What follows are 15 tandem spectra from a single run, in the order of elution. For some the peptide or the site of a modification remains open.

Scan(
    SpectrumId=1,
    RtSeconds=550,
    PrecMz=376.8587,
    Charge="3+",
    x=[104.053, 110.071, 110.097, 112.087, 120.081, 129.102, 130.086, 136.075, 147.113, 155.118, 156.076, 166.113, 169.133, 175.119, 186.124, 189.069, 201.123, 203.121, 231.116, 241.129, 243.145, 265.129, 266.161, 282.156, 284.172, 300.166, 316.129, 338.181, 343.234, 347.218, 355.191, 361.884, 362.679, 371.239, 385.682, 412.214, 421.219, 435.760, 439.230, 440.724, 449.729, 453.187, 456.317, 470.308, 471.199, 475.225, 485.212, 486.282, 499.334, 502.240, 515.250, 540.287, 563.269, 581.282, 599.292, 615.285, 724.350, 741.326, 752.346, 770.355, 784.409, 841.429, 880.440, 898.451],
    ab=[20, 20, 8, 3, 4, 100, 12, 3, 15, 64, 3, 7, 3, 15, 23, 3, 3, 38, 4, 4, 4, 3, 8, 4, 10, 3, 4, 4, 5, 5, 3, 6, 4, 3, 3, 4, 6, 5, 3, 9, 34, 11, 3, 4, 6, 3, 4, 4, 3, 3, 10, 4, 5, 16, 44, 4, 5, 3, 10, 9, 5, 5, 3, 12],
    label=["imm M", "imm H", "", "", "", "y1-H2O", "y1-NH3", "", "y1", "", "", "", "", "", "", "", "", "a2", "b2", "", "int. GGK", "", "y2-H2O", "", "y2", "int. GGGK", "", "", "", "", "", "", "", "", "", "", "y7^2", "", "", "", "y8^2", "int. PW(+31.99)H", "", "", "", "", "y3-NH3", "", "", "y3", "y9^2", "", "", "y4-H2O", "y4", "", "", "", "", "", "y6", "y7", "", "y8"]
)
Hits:
  VMGGGKPW(+31.99)HK (prob. 90%)
Modified residues: dioxidation on W8; Theoretical neutral mass: 1127.5546 Da; Measured neutral mass: 1127.554 Da

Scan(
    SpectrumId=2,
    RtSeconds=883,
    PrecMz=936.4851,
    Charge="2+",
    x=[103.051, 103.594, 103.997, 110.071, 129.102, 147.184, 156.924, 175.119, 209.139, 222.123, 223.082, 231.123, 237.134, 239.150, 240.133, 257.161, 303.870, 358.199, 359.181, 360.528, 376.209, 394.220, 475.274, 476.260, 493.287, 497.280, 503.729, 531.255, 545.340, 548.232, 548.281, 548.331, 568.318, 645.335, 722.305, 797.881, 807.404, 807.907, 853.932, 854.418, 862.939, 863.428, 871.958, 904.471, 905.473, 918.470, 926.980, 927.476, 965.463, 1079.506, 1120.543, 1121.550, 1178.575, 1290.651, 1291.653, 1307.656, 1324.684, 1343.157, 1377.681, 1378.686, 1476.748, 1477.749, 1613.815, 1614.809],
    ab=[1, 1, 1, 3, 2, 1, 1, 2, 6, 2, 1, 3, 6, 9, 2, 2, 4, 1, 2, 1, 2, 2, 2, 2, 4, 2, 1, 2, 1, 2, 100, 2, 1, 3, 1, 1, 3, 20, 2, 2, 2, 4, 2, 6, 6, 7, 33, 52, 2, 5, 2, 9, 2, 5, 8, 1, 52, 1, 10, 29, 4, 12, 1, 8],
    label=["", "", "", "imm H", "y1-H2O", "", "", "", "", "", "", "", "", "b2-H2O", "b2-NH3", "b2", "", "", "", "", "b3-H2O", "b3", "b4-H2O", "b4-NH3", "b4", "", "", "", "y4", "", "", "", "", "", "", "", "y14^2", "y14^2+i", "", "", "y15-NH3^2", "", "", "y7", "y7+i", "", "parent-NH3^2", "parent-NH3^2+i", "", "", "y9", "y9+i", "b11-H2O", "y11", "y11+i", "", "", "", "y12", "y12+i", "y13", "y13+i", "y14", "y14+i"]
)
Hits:
  QKHVSGITDTEEERIK selected as M+2 (prob. 90%)
Modified residues: none; Theoretical neutral mass: 1868.9592 Da; Measured neutral mass: 1870.956 Da (M+2 peak)

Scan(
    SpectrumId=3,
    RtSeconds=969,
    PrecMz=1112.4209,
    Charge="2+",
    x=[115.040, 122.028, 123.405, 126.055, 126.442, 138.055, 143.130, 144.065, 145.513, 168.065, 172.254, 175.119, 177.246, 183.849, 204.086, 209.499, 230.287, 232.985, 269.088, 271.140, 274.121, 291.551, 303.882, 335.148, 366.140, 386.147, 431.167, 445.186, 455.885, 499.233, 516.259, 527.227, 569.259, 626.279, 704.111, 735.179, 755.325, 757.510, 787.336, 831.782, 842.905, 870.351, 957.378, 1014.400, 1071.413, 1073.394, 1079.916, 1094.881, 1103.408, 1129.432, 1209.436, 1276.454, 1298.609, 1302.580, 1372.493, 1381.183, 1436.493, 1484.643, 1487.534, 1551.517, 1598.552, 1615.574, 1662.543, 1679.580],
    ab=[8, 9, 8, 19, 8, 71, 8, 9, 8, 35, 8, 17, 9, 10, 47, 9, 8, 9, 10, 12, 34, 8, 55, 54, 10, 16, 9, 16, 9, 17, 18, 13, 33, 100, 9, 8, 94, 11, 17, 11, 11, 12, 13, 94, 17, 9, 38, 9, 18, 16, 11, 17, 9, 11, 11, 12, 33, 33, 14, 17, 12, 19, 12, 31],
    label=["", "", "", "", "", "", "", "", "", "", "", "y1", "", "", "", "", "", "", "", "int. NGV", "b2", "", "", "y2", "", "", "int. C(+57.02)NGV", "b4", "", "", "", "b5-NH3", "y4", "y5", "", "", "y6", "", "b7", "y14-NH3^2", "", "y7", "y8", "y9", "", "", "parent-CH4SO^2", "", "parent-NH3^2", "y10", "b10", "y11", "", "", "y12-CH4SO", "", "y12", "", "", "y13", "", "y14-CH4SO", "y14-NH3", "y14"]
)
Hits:
  LC(+57.02)NGVQDC(+57.02)M(+15.99)DGSDEGPHC(+57.02)R selected as M+1 (prob. 99%)
Modified residues: carbamidomethylation on C2, carbamidomethylation on C8, oxidation on M9 and carbamidomethylation on C18; Theoretical neutral mass: 2221.8245 Da; Measured neutral mass: 2222.827 Da (M+1 peak)

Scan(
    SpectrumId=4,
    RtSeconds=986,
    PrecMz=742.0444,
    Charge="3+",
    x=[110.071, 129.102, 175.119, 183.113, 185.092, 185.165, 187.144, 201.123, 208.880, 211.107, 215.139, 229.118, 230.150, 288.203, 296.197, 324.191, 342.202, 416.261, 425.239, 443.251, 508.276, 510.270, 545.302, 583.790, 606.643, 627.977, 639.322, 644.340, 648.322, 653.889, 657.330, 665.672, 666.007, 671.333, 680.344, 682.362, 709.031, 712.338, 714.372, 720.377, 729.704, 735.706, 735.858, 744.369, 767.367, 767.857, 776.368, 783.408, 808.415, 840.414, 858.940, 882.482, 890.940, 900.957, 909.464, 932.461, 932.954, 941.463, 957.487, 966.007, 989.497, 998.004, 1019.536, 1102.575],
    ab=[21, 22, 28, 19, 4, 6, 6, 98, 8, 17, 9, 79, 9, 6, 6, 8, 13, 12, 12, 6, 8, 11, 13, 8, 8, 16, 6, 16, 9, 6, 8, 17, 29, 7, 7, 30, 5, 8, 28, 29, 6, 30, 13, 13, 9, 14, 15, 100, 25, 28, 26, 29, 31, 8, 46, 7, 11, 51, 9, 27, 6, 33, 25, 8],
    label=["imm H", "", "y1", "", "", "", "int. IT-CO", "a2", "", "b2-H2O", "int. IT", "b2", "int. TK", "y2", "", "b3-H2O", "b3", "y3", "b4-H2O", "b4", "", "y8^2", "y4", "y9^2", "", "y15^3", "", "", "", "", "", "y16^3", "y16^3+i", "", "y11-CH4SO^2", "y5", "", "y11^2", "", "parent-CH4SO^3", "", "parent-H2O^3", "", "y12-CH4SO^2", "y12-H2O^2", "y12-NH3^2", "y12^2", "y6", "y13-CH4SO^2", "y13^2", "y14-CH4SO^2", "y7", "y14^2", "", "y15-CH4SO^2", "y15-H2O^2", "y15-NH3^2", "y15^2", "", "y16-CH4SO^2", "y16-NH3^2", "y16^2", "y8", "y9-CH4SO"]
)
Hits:
  EVITTKQEQM(+15.99)HVTHEQIR selected as M+1 (prob. 99%)
Modified residues: oxidation on M10; Theoretical neutral mass: 2222.1114 Da; Measured neutral mass: 2223.111 Da (M+1 peak)

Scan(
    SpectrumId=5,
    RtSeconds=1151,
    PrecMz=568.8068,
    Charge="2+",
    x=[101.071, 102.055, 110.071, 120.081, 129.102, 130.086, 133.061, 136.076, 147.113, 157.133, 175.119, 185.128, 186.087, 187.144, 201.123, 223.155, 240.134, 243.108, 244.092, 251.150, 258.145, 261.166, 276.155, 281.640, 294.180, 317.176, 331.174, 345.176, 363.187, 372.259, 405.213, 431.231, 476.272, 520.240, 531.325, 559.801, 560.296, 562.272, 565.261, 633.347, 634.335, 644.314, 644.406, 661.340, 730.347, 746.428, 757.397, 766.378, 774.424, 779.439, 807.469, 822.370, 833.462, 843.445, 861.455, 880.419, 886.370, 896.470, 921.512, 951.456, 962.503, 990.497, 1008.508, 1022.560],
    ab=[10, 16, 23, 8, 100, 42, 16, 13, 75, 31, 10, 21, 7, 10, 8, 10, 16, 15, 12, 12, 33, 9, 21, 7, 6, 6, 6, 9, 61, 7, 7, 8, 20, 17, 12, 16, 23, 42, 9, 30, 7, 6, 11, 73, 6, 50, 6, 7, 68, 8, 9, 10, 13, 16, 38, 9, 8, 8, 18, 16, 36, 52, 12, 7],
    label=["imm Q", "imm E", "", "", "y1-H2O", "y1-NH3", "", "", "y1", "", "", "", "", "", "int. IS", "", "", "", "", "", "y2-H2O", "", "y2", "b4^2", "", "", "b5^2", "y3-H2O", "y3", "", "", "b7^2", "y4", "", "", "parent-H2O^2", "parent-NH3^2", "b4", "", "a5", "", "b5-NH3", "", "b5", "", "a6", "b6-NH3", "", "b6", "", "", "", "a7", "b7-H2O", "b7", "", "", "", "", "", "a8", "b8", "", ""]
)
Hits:
  RSW(+3.99)QVISEK (prob. 85%)
Modified residues: oxidation to kynurenine on W3; Theoretical neutral mass: 1135.5986 Da; Measured neutral mass: 1135.599 Da

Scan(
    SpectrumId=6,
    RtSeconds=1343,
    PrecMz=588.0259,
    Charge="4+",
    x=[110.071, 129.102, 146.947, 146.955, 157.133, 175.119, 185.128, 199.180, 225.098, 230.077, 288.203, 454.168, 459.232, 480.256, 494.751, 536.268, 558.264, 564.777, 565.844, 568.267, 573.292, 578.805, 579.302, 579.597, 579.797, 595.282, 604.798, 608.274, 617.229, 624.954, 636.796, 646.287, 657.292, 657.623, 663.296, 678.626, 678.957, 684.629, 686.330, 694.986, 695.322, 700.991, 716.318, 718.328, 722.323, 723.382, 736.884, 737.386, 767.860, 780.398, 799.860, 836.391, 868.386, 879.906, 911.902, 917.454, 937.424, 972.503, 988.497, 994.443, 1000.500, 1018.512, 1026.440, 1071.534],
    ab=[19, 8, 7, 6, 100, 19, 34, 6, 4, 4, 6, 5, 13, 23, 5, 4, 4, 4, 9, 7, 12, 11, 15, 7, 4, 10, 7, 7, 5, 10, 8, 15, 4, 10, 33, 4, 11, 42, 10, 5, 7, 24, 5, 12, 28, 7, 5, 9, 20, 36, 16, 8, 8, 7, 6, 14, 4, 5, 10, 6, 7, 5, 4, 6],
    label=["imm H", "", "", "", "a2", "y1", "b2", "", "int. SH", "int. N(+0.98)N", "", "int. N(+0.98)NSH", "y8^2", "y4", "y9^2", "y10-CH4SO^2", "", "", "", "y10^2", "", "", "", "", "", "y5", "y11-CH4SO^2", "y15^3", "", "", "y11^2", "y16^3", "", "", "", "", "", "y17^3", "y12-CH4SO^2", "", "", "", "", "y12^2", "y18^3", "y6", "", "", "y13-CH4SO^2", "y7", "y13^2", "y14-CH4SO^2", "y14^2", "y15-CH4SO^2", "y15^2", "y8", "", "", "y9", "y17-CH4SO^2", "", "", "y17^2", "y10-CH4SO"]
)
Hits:
  ALLN(+0.98)NSHYYHM(+15.99)AHGKDFASR (prob. 50%)
  ALLNN(+0.98)SHYYHM(+15.99)AHGKDFASR (prob. 45%)
Measured neutral mass: 2348.074 Da

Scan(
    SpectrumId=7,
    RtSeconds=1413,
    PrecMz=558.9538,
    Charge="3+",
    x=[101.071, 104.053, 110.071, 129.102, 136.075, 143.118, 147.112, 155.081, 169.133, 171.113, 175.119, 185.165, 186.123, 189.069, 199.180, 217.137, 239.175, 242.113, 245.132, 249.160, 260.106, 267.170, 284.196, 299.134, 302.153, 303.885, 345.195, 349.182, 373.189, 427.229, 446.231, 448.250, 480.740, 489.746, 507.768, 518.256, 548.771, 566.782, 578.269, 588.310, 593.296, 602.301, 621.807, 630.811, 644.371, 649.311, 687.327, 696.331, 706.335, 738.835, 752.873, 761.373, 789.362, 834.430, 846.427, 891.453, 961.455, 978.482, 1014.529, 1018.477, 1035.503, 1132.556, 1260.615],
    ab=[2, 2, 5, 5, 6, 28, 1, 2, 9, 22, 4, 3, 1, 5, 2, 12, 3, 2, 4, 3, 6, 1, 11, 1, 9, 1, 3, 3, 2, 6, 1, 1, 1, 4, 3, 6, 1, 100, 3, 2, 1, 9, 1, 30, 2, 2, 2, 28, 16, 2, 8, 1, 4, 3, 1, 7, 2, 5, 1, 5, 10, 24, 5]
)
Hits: unidentified
Measured neutral mass: 1673.840 Da

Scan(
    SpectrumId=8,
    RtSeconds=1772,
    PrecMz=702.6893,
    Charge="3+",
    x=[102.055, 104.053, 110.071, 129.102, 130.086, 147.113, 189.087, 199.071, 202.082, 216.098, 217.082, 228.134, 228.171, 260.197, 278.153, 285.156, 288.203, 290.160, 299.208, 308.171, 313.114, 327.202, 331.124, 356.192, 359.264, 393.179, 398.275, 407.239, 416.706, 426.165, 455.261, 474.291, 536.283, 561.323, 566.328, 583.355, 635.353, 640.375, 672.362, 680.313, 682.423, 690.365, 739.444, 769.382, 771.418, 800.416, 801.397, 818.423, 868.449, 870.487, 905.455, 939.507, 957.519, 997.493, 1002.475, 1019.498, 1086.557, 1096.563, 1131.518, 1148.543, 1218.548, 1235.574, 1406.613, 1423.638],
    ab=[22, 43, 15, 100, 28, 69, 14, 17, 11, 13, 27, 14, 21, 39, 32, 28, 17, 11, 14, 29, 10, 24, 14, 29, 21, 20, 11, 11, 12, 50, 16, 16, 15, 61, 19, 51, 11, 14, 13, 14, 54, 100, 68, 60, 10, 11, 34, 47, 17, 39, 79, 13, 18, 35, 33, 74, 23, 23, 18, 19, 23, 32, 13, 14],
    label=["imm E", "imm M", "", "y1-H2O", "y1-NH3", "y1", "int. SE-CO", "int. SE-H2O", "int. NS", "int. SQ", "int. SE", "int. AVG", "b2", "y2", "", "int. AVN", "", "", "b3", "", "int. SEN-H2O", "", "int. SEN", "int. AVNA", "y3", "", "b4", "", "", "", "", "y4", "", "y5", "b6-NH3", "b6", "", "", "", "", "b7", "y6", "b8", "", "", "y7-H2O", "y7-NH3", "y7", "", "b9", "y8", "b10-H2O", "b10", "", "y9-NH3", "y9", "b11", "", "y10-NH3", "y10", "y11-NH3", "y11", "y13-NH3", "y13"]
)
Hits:
  VKAVNAVGMSENSQESDVIK selected as M+1 (prob. 99%)
Modified residues: none; Theoretical neutral mass: 2104.0470 Da; Measured neutral mass: 2105.046 Da (M+1 peak)

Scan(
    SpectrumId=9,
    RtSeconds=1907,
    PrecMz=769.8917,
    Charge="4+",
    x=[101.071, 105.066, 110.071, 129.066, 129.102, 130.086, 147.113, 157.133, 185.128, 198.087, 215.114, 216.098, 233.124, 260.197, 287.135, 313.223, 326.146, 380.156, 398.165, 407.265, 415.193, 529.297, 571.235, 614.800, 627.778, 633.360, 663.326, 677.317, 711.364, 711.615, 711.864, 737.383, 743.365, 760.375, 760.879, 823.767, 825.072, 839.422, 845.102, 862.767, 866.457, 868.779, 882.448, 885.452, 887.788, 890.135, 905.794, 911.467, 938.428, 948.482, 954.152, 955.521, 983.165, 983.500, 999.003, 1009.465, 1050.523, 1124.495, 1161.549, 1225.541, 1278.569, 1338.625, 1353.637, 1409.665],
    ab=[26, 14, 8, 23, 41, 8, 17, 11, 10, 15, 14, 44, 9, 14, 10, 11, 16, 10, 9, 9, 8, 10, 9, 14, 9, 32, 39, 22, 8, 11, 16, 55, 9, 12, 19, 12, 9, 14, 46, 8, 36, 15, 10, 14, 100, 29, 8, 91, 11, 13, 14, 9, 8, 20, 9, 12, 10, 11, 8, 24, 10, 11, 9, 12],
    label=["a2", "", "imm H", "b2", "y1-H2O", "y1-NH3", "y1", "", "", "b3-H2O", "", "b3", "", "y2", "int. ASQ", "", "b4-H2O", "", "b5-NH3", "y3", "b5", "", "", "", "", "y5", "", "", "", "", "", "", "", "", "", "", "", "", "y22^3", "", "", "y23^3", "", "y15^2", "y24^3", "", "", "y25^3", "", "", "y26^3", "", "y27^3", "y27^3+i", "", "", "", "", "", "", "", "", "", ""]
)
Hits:
  GASQAGAPQGRVPEARPNSM(+15.99)VVEHPEFLK selected as M+1 (prob. 85%)
Modified residues: oxidation on M20; Theoretical neutral mass: 3074.5356 Da; Measured neutral mass: 3075.538 Da (M+1 peak)

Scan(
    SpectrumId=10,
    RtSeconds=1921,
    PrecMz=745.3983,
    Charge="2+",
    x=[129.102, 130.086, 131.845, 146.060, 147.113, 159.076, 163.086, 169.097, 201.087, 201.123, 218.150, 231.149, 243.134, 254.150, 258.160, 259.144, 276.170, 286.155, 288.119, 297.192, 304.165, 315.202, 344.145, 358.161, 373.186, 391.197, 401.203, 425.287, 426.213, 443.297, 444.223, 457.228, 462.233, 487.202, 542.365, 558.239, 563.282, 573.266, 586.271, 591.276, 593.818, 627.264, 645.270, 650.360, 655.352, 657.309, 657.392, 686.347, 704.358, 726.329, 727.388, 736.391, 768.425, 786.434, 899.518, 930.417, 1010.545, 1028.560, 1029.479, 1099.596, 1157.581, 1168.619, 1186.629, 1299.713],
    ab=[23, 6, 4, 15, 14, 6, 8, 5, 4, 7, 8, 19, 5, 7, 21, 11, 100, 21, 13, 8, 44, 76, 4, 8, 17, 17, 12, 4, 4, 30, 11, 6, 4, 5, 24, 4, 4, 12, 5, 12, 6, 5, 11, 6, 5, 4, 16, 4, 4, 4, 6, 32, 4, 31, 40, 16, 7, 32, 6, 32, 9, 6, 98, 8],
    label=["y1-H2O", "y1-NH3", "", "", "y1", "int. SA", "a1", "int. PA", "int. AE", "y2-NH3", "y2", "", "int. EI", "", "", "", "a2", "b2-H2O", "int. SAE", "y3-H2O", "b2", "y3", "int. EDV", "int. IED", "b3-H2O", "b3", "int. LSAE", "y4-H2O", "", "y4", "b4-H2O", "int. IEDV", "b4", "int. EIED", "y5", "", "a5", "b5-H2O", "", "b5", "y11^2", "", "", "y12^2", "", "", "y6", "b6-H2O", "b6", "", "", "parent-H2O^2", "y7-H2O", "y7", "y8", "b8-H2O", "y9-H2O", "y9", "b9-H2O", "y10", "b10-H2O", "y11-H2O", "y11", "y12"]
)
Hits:
  W(+3.99)LSAEIEDVKPAK (prob. 90%)
Modified residues: oxidation to kynurenine on W1; Theoretical neutral mass: 1488.7824 Da; Measured neutral mass: 1488.782 Da

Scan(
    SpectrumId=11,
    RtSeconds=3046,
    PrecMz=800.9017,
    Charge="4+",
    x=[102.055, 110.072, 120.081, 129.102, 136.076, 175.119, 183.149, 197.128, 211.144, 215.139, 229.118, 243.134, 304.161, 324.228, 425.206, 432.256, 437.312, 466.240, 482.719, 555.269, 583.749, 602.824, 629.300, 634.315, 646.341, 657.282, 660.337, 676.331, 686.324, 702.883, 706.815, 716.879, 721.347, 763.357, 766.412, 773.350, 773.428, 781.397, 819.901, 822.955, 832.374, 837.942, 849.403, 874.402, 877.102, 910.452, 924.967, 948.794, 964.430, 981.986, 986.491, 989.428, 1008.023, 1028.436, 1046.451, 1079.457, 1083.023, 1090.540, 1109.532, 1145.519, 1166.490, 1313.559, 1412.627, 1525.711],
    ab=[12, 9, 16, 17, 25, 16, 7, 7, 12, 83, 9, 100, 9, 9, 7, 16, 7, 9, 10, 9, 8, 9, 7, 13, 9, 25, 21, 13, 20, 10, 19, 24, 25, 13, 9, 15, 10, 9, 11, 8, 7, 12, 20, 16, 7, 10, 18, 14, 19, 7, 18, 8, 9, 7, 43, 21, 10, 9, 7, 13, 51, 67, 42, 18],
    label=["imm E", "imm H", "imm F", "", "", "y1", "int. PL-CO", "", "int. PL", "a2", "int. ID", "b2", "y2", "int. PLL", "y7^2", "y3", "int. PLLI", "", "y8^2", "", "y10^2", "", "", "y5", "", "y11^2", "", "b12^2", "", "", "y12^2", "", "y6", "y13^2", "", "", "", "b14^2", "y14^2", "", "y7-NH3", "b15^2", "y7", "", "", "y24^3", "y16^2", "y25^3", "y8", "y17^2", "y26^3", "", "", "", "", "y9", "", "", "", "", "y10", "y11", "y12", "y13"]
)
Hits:
  LEIDTSAQNKHNPLLIVFSDDQSSDKER selected as M+1 (prob. 99%)
Modified residues: none; Theoretical neutral mass: 3198.5793 Da; Measured neutral mass: 3199.578 Da (M+1 peak)

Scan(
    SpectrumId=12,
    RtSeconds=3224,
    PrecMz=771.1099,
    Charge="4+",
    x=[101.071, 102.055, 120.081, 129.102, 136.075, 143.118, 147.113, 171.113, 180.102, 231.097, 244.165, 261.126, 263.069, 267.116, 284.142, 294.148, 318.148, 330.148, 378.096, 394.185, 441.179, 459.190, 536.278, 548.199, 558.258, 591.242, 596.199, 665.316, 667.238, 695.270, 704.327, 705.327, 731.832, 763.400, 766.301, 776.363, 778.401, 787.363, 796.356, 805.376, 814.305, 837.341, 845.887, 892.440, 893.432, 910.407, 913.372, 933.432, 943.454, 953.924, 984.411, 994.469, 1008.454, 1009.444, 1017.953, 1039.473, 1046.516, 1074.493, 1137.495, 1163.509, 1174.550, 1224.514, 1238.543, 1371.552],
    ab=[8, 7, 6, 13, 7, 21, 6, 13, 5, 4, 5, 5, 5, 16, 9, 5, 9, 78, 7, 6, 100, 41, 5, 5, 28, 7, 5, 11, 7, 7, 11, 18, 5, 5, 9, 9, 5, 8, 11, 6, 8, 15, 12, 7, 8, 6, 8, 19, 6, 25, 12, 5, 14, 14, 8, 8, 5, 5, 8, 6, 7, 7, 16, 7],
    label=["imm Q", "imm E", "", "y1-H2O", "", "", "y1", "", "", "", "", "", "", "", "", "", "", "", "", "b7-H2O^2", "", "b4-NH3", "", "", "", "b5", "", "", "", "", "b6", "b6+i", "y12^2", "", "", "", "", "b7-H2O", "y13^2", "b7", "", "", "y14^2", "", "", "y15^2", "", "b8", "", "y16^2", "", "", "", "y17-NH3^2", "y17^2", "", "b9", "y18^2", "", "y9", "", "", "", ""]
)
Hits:
  KMESDLTQLQSEVEEAVQEC(+57.02)RNAEEK selected as M+1 (prob. 90%)
Modified residues: carbamidomethylation on C20; Theoretical neutral mass: 3079.4074 Da; Measured neutral mass: 3080.410 Da (M+1 peak)

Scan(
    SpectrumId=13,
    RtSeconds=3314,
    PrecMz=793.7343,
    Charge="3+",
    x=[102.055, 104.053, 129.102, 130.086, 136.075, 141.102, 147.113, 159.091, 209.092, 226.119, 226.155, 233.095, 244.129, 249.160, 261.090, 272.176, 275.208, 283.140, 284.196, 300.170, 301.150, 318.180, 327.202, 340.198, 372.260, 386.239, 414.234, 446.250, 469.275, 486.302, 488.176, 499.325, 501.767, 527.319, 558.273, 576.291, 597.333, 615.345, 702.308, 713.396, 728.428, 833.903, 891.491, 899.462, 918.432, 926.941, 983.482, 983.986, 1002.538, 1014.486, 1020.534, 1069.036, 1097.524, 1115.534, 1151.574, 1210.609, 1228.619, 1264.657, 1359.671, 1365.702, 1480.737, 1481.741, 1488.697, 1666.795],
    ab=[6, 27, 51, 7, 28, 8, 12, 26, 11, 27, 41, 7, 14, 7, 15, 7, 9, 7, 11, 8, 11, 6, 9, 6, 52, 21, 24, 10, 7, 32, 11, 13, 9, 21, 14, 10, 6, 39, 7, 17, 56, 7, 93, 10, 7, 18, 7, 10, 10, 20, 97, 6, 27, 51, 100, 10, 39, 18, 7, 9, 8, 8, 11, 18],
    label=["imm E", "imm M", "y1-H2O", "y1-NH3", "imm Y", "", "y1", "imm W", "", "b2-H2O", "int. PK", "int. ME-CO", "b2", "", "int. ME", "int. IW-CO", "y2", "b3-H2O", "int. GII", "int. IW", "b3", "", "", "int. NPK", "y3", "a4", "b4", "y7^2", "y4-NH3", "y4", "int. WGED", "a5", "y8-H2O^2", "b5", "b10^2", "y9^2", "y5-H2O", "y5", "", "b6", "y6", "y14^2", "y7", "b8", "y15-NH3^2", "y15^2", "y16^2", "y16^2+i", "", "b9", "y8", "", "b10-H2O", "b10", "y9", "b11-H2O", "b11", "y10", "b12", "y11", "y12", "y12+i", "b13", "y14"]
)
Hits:
  N(+0.98)KGIIWGEDTLMEYLENPKK (prob. 99%)
Modified residues: deamidation on N1; Theoretical neutral mass: 2378.1828 Da; Measured neutral mass: 2378.181 Da

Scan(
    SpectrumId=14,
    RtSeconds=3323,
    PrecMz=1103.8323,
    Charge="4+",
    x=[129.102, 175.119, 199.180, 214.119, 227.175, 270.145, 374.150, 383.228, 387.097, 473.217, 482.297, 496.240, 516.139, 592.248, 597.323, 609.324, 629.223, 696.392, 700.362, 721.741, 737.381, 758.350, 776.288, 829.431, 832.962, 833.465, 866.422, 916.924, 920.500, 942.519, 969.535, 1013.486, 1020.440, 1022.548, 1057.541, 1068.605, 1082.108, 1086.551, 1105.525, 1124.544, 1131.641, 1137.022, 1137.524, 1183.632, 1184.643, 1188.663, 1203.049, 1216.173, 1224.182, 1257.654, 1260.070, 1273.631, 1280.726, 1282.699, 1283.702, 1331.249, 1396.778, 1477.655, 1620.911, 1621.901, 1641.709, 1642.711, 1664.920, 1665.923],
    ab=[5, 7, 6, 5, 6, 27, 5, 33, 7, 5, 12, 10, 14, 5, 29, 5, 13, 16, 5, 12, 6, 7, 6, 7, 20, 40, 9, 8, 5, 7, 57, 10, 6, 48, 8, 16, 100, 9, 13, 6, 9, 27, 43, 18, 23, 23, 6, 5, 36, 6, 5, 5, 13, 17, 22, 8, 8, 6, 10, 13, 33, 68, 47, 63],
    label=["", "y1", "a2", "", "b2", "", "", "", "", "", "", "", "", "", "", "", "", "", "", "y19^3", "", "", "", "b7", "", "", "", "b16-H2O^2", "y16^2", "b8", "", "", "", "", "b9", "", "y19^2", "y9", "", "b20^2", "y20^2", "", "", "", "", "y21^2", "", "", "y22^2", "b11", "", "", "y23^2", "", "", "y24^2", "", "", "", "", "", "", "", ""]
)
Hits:
  LLESKEELDSLM(+15.99)TDETIANVPILILGNKIDRPEAISEER selected as M+2 (prob. 90%)
Modified residues: oxidation on M12; Theoretical neutral mass: 4409.2887 Da; Measured neutral mass: 4411.300 Da (M+2 peak)

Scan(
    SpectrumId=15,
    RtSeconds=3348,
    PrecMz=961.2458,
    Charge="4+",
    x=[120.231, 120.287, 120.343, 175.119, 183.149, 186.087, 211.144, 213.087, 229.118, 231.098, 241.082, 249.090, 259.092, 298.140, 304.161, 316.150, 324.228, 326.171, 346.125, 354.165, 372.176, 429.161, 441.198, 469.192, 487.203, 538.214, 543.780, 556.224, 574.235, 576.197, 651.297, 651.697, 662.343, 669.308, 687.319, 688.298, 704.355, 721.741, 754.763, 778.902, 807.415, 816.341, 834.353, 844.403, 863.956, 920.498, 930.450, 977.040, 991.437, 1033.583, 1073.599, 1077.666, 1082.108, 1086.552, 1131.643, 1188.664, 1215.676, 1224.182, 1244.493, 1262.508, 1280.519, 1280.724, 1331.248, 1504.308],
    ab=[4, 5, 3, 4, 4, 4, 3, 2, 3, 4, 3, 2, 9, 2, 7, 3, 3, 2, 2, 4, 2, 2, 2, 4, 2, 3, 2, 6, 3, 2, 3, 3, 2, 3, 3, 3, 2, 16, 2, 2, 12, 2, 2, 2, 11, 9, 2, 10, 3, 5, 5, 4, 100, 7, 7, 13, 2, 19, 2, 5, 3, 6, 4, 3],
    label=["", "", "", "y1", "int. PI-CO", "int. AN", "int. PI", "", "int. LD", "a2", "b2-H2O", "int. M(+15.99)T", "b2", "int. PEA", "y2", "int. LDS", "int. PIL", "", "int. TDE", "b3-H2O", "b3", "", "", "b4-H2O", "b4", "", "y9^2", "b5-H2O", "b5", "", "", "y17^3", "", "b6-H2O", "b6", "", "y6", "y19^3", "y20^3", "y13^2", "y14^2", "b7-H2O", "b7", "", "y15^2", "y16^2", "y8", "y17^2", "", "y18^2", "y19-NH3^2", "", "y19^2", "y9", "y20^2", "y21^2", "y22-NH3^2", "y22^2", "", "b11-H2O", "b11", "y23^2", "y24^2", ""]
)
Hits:
  EELDSLM(+15.99)TDETIANVPILILGNKIDRPEAISEER selected as M+2 (prob. 99%)
Modified residues: oxidation on M7; Theoretical neutral mass: 3838.9510 Da; Measured neutral mass: 3840.954 Da (M+2 peak)

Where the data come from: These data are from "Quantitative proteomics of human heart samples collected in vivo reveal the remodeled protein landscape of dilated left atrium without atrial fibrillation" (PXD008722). This sample is of Homo sapiens origin. Conditions of this sample: material: right atrium biopsy; clinical group: mitral valve regurgitation; fraction: 12. Peptides were generated by digestion with trypsin. Which instrument and fragmentation? Q Exactive and HCD.